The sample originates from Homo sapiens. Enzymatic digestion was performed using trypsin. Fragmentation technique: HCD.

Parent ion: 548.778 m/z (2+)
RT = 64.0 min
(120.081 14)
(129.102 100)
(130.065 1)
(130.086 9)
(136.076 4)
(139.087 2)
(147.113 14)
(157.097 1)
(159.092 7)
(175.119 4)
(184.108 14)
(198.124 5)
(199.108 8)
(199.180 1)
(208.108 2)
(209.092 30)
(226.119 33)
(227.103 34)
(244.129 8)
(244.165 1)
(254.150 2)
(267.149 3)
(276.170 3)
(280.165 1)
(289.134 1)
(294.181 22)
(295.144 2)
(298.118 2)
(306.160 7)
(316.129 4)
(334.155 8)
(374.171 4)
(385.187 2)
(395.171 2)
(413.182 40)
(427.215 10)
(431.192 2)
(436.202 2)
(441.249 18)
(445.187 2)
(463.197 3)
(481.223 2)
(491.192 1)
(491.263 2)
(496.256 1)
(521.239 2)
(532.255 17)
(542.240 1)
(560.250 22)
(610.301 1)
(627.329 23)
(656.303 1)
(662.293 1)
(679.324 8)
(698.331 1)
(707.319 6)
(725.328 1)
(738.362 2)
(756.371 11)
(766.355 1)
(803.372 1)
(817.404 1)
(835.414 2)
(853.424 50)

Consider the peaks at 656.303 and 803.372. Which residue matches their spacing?
A difference of 147.069 is observed; it matches phenylalanine (F), residue mass 147.068.

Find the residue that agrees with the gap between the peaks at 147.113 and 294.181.
Gap of 147.068 observed, consistent with residue mass 147.068 for phenylalanine (F).

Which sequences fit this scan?
N[+0.9840]KPEWFFK (prob. 0.99)

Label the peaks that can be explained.
120.081 -> Imm-F | 129.102 -> y1-H2O | 130.086 -> y1-NH3 | 147.113 -> y1 | 159.092 -> Imm-W | 226.119 -> b2-H2O | 227.103 -> b2-NH3 | 244.129 -> b2 | 267.149 -> internal FF-CO | 276.170 -> y2-H2O | 294.181 -> y2 | 295.144 -> internal FF | 298.118 -> internal EW-H2O | 306.160 -> internal WF-CO | 316.129 -> internal EW | 334.155 -> internal WF | 395.171 -> internal PEW-H2O | 413.182 -> internal PEW | 427.215 -> y6 2+ | 441.249 -> y3 | 445.187 -> internal EWF-H2O | 463.197 -> internal EWF | 481.223 -> internal WFF | 491.263 -> y7 2+ | 560.250 -> internal PEWF | 610.301 -> y4-NH3 | 627.329 -> y4 | 656.303 -> b5 | 707.319 -> internal PEWFF | 738.362 -> y5-H2O | 756.371 -> y5 | 803.372 -> b6 | 835.414 -> y6-H2O | 853.424 -> y6

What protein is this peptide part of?
Glutathione S-transferase omega-1 (GSTO1, P78417), residues 58 to 65.